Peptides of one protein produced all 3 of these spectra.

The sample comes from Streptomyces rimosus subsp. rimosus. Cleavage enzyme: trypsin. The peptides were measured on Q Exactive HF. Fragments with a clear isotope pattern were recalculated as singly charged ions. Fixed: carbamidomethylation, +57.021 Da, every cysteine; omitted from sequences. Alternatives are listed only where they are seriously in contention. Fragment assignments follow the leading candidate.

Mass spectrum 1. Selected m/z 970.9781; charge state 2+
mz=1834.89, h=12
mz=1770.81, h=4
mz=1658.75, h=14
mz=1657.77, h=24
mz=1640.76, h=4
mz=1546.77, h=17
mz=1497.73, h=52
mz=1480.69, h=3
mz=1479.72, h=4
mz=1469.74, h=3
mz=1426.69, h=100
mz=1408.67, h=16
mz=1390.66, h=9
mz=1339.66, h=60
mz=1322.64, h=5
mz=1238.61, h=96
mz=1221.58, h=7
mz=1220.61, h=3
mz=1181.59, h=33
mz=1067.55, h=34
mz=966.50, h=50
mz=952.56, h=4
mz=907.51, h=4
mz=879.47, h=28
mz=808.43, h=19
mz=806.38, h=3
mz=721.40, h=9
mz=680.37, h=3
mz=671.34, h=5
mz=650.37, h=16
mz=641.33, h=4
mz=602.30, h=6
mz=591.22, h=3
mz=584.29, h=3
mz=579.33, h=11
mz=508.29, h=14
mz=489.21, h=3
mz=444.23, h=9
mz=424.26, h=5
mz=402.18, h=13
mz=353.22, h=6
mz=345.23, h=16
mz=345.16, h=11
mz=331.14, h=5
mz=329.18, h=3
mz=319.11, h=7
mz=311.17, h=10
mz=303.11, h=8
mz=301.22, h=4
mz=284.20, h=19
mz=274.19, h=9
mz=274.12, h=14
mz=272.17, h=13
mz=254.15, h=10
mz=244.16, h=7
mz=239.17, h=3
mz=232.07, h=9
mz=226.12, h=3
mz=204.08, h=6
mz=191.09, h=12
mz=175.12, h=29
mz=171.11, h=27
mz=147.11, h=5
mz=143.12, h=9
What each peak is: y15 (1426.69), y13 (1238.61), y14 (1339.66), y16 (1497.73), y10 (966.50), y11 (1067.55), y12 (1181.59), y1 (175.12), y9 (879.47), b2 (171.11), y17 (1657.77), b3 (284.20), y8 (808.43), y3 (345.23), y6 (650.37), y4 (508.29), internal IC (274.12), internal ICA (345.16), y5 (579.33), b4 (444.23), internal CA (232.07), y7 (721.40), a2 (143.12), y2 (274.19), internal CAS (319.11), y13-NH3 (1221.58), b6 (602.30), internal CA-CO (204.08), y14-NH3 (1322.64), y16-H2O (1479.72), b6-H2O (584.29), y16-NH3 (1480.69), y13-H2O (1220.61)
Best hit: AVICASTGNTSASAAAYAVR, 0.99

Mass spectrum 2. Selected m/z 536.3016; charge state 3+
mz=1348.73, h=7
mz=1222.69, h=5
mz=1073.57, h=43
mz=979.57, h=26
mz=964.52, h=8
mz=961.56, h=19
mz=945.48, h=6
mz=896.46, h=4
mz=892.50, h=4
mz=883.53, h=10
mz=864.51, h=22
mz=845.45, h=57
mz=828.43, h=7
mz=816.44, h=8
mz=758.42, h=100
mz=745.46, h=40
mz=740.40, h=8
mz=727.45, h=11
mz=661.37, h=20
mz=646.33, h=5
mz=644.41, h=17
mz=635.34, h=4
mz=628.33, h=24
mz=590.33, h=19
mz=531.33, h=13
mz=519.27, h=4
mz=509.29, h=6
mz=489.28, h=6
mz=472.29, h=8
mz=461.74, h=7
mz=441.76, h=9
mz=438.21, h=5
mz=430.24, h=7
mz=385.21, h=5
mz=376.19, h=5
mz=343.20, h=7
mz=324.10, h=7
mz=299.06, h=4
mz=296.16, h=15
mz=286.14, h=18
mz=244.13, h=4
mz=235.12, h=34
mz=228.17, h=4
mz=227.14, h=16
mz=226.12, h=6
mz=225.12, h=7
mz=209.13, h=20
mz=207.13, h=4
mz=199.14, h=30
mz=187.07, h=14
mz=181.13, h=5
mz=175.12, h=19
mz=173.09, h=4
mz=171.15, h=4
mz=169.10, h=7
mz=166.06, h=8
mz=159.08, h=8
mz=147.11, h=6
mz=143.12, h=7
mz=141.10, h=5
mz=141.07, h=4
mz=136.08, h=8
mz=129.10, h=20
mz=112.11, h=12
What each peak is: y7 (745.46), y9 (979.57), b6 (628.33), y8-H2O (864.51), y1 (175.12), y9-H2O (961.56), b3 (286.14), y6 (644.41), b2 (187.07), y5 (531.33), y7-H2O (727.45), y8²⁺ (441.76), a2 (159.08), internal VKD (343.20), internal ATA-H2O (226.12), b9-H2O (945.48), b4 (385.21), y11 (1222.69), internal ATA (244.13)
Best hit: GEVVKDPHTIATAIR, 0.99

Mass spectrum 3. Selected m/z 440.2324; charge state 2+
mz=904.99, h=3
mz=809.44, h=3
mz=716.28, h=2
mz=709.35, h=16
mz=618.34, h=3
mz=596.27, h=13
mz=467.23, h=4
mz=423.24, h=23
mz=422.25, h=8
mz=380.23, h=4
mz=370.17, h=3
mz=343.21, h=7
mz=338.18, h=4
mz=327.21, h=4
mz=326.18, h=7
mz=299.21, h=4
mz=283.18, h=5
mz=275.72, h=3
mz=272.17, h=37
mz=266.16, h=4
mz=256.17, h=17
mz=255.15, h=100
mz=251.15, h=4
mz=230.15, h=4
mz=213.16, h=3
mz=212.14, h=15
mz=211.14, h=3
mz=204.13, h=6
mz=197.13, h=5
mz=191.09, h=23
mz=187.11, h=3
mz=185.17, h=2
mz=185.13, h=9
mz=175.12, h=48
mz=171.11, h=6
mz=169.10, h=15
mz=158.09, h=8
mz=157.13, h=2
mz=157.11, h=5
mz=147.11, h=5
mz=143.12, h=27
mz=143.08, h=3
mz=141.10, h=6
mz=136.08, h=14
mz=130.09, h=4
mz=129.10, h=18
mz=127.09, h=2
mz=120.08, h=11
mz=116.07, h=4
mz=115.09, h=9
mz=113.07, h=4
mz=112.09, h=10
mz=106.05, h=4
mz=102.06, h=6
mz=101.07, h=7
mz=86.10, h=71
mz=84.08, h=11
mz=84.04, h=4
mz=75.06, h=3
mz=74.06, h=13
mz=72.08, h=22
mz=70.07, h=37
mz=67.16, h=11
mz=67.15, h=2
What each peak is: immonium L/I (86.10), y1 (175.12), a2 (143.12), y5 (709.35), immonium Y (136.08), y4 (596.27), immonium R-NH3 (112.09), y1-NH3 (158.09), b2 (171.11), immonium E (102.06), y1-H2O (157.11), immonium E-H2O (84.04), y2 (338.18), y3 (467.23)
Best hit: GIIEEYR, 0.98

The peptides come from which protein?
Threonine synthase (thrC2, A0ABY3YYI6).

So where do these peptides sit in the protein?
GIIEEYR (13-19), AVICASTGNTSASAAAYAVR (86-105), GEVVKDPHTIATAIR (235-249).

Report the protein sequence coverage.
Residues covered: 42; residues in the protein: 358; coverage: 12%.